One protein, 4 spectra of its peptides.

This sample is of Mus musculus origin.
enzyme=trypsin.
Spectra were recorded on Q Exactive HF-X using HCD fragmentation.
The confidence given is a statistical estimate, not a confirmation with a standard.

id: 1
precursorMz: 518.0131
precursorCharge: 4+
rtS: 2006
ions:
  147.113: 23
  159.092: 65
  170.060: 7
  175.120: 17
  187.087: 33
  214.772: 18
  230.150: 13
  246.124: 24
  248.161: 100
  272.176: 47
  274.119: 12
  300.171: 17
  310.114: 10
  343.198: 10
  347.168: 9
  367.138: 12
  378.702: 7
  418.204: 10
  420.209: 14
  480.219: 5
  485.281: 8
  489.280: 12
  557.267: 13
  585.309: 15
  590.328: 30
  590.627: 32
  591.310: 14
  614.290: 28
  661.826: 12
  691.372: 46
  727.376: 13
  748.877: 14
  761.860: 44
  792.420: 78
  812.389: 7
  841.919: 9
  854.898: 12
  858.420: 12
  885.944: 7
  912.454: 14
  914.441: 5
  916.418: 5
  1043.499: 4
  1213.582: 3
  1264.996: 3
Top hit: LWSWGRNEKGQLGHGDTK
Posterior probability: 99%
Runners-up: -
Peak assignments:
147.113	y1
248.161	y2
420.209	y4
557.267	y5
614.290	y6
727.376	y7
912.454	y9
748.877	y14^2
841.919	y15^2
590.627	y16^3
300.171	b2
230.150	y2-H2O
272.176	a2
246.124	int WS-CO
274.119	int WS
310.114	int HGD
367.138	int GHGD
159.092	imm W

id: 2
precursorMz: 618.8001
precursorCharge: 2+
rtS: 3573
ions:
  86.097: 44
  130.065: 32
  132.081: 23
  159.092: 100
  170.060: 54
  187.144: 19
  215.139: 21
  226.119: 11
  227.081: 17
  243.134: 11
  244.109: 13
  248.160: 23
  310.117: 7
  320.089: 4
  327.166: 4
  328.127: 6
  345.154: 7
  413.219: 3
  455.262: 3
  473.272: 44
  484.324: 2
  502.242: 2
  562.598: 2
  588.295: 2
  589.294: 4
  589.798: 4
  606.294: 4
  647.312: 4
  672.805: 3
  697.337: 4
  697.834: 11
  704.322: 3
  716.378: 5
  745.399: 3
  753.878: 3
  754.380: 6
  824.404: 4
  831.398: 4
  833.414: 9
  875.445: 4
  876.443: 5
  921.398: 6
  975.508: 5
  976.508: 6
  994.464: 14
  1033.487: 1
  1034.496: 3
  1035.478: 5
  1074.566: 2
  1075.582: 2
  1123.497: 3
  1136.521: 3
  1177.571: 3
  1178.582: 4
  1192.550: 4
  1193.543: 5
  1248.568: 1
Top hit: IEYDCELVPR
Posterior probability: 99%
Runners-up: -
Peak assignments:
484.324	y4
716.378	y6
831.398	y7
994.464	y8
1123.497	y9
243.134	b2
215.139	a2
86.097	imm L/I
Probable co-eluting peptide: WGTLTDCVVMRDPQTK (3+), giving b2 244.109, y2 248.160, b3 345.154, y4 473.272, y5 588.295, y7 875.445

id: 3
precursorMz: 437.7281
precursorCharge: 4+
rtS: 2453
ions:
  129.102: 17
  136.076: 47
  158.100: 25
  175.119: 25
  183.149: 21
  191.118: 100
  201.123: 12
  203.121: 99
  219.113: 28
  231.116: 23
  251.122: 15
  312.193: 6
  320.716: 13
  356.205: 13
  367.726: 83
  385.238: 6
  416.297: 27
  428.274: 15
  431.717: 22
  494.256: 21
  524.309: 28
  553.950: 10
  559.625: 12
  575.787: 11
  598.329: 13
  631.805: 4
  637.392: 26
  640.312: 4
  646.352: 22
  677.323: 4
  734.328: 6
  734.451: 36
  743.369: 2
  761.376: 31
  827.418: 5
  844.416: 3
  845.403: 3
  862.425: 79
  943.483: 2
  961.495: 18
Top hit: AQRIEYDCELVPRR
Posterior probability: 99%
Runners-up: -
Peak assignments:
175.119	y1
428.274	y3
320.716	y5^2
385.238	y6^2
494.256	y8^2
575.787	y9^2
640.312	y10^2
559.625	y13^3
356.205	b3
598.329	b5
136.076	imm Y
Probable co-eluting peptide: AFMVTDDDIRK (3+), giving b2 219.113, y3 416.297, y5 646.352, y6 761.376, y7 862.425, y8 961.495

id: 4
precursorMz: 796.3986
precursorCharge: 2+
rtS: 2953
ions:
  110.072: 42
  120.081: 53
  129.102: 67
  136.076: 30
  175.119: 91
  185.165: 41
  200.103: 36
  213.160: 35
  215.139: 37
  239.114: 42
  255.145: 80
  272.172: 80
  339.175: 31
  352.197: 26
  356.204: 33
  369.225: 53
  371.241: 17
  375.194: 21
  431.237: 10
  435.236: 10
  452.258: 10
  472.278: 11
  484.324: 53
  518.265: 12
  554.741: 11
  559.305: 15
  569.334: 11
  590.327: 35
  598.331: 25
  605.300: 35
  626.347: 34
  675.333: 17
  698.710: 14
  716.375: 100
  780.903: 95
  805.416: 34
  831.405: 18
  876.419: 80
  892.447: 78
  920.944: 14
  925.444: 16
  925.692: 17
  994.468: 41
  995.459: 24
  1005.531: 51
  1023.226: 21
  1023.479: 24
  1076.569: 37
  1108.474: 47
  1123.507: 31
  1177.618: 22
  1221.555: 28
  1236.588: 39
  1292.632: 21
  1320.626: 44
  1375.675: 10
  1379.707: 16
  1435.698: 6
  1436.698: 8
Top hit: AQRIEYDCELVPR
Posterior probability: 99%
Runners-up: -
Peak assignments:
175.119	y1
272.172	y2
371.241	y3
484.324	y4
716.375	y6
831.405	y7
994.468	y8
1123.507	y9
1236.588	y10
200.103	b2
356.204	b3
598.331	b5
876.419	b7
1108.474	b9
554.741	b9^2
1221.555	b10
1320.626	b11
255.145	y2-NH3
1375.675	y11-NH3
339.175	b3-NH3
452.258	b4-NH3
1292.632	a11
136.076	imm Y
Probable co-eluting peptide: VLTTTALSTVSSGAQR (2+), giving b2 213.160, y4 431.237, y5 518.265, y6 605.300, y8 805.416, y9 892.447, y10 1005.531, y11 1076.569, y12 1177.618, y14 1379.707

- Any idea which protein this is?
  Protein RCC2 (Rcc2, Q8BK67).

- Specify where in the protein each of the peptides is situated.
  LWSWGRNEKGQLGHGDTK (169-186), AQRIEYDCELVPR (296-308), AQRIEYDCELVPRR (296-309), IEYDCELVPR (299-308).

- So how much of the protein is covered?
  A total of 32 of 520 residues (6%).